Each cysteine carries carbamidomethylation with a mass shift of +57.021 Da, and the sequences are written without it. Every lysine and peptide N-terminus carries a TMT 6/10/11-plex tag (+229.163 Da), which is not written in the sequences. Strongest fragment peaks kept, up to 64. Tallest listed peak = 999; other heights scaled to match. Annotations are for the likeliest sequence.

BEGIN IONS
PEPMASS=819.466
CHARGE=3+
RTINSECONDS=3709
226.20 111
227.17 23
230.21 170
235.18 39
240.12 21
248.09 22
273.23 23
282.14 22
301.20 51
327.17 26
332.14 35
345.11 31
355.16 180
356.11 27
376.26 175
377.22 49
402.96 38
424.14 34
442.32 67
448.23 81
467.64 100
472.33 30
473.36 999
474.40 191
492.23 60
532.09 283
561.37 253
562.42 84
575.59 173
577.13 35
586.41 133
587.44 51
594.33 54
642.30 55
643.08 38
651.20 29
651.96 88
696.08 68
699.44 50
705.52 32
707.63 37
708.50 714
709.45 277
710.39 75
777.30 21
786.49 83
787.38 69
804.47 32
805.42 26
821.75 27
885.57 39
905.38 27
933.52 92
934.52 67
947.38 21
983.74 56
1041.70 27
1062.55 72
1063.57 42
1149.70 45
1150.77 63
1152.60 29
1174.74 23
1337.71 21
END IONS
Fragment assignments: a1+ 273.23 | b1+ 301.20 | y1+ 376.26 | y1+ iso1 377.22 | b2+ 448.23 | y2+ 473.36 | y2+ iso1 474.40 | b3+ 561.37 | b3+ iso1 562.42 | b8++ 575.59 | y3+ 586.41 | y3+ iso1 587.44 | y4+ 699.44 | b4+ 708.50 | b4+ iso1 709.45 | y5+ 786.49 | y6+ 885.57 | b6+ 933.52 | b6+ iso1 934.52 | b7+ 1062.55 | b7+ iso1 1063.57 | b8+ 1149.70 | b10+ 1337.71
Shortlist:
1) AFIFPQESSTAYVSLIPK (99%)
PTMs: only the fixed ones
Chemical formula: C111[13C]8H184N22[15N]2O31
Share of listed intensity explained: 63%
Bonds covered: 14 of 17
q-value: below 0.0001
Measured neutral mass: 2455.376 Da

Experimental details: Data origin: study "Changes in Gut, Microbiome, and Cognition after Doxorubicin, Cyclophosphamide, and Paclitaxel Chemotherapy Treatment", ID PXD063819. This sample is of Mus musculus origin. Enzymatic digestion was performed using trypsin. Analysis was carried out on Orbitrap Eclipse. Fragments were measured at unit resolution, so match them within 0.5 m/z.